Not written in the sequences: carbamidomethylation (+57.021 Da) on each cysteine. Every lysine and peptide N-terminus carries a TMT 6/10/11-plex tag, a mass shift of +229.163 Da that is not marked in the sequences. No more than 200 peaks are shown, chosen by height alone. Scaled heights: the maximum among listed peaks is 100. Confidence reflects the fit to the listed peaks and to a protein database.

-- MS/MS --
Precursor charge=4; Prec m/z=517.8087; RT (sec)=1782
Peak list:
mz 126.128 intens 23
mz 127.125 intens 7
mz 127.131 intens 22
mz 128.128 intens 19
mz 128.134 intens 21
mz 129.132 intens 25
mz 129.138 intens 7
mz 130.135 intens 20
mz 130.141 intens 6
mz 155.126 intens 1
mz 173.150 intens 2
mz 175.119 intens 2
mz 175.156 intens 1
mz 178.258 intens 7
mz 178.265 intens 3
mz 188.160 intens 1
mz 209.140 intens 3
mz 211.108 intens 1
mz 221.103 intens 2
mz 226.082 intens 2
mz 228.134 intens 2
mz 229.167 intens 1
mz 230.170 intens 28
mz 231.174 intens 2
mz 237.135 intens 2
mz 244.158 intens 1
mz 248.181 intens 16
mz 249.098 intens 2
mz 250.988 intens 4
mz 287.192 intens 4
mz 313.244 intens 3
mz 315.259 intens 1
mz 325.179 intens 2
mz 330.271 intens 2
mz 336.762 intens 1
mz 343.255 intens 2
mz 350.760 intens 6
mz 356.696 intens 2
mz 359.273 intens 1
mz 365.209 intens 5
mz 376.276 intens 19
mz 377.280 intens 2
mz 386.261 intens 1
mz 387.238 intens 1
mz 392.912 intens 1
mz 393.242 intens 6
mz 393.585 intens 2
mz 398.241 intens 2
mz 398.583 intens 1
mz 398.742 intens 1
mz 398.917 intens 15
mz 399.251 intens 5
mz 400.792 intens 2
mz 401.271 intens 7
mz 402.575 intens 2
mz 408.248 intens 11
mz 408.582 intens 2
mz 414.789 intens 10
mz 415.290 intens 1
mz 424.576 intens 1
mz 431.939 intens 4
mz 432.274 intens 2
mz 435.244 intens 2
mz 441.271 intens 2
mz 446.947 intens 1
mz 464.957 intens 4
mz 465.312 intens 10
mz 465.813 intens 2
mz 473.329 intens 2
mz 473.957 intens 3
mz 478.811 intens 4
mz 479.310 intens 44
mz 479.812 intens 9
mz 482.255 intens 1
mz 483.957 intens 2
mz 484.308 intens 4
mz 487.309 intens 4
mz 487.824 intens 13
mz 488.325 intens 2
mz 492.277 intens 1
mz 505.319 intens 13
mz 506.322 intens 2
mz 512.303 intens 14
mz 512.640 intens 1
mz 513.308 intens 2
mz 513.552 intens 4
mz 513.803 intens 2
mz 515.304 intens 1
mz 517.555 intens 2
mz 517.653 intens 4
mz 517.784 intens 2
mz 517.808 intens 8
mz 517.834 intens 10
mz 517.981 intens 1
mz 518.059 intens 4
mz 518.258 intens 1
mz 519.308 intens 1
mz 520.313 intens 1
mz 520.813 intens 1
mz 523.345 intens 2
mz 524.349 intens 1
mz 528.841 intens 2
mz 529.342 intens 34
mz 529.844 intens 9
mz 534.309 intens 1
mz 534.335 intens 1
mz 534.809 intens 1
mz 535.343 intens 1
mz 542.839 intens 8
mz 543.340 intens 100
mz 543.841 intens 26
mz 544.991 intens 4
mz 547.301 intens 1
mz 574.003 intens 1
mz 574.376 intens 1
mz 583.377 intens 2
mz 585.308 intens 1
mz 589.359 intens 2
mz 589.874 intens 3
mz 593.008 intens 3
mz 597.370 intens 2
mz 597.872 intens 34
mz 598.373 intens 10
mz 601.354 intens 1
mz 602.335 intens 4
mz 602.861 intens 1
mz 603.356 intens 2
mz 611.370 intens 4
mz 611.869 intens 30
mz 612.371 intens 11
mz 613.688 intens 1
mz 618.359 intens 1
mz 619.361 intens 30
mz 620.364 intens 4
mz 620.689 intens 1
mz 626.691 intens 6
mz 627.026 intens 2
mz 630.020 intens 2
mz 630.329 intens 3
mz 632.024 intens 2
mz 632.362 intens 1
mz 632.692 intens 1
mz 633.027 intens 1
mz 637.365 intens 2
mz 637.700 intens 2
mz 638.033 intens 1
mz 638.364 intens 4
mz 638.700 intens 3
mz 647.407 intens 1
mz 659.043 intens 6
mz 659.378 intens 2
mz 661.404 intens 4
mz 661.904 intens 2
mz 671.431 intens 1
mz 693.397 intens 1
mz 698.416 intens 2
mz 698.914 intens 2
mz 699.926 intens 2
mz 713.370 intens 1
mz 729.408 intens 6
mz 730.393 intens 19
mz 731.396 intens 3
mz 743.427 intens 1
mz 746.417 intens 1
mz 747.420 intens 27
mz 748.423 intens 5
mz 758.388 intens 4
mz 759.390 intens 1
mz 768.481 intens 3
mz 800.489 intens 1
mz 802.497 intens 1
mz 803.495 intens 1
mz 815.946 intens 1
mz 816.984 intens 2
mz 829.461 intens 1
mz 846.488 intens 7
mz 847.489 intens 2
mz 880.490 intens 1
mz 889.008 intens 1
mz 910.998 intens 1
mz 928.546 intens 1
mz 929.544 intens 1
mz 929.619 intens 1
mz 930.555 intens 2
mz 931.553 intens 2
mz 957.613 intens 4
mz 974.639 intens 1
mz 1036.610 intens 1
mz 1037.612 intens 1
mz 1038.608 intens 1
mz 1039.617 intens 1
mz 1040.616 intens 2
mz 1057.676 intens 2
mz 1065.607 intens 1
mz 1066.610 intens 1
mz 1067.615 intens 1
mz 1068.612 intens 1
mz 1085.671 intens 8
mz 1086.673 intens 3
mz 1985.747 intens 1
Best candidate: LKQEQHVQNEK
How sure: 99%
PTMs: only the fixed ones
Precursor mass error: +0.6 ppm
Intensity explained: 60%
Measured neutral mass: 2067.206 Da
Labelled peaks:
- y1, 376.28
- y2, 505.32
- y3, 619.36
- y4, 747.42
- y5, 846.49
- y6 2+, 492.28
- b1, 343.26
- b2 2+, 350.76
- b3 2+, 414.79
- b4, 957.61
- b4 2+, 479.31
- b5, 1085.67
- b5 2+, 543.34
- b6 2+, 611.87
- b6 3+, 408.25
- b7 2+, 661.40
- b7 3+, 441.27
- b8 3+, 483.96
- y2-H2O, 487.31
- y2-H2O 2+, 244.16
- y3-H2O, 601.35
- y3-NH3, 602.34
- y4-H2O, 729.41
- y4-NH3, 730.39
- y4-H2O 2+, 365.21
- y5-NH3, 829.46
- y7-H2O 2+, 547.30
- b5-H2O 2+, 534.34
- b6-H2O 2+, 602.86
- b6-NH3 2+, 603.36
- a1, 315.26
- a4, 929.62
- a5, 1057.68
- prec-NH3 4+, 513.55
- prec 4+, 517.81
- internal-HV-CO, 209.14
- internal-VQ, 228.13
- internal-HV, 237.14
- internal-KQEQ, 743.43
- tag ion, 230.17
- tag reporter, 126.13
- tag reporter, 127.13
- tag reporter, 127.13
- tag reporter, 128.13
- tag reporter, 128.13
- tag reporter, 129.13
- tag reporter, 129.14
- tag reporter, 130.14
- tag reporter, 130.14
- tag ion M+1, 231.17
- y1 M+1, 377.28
- b6 3+ M+1, 408.58
- b3 2+ M+1, 415.29
- b4 2+ M+1, 479.81
- y2 M+1, 506.32
- prec-NH3 4+ M+1, 513.80
- prec 4+ M+1, 518.06
- b5 2+ M+1, 543.84
- b6 2+ M+1, 612.37
- y3 M+1, 620.36
- b7 2+ M+1, 661.90
- y4-NH3 M+1, 731.40
- y4 M+1, 748.42
- y5 M+1, 847.49
- b5 M+1, 1086.67

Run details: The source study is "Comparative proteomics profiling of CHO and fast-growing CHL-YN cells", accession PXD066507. The specimen is from Cricetulus griseus. Experimental condition: tmt channels: CHO-K1-IgG cells, CHL-YN-IgG cells, lung tissue (triplicates); fraction: 12. The enzyme used for digestion was trypsin. The instrument was Orbitrap Fusion Lumos, and the fragmentation method was HCD.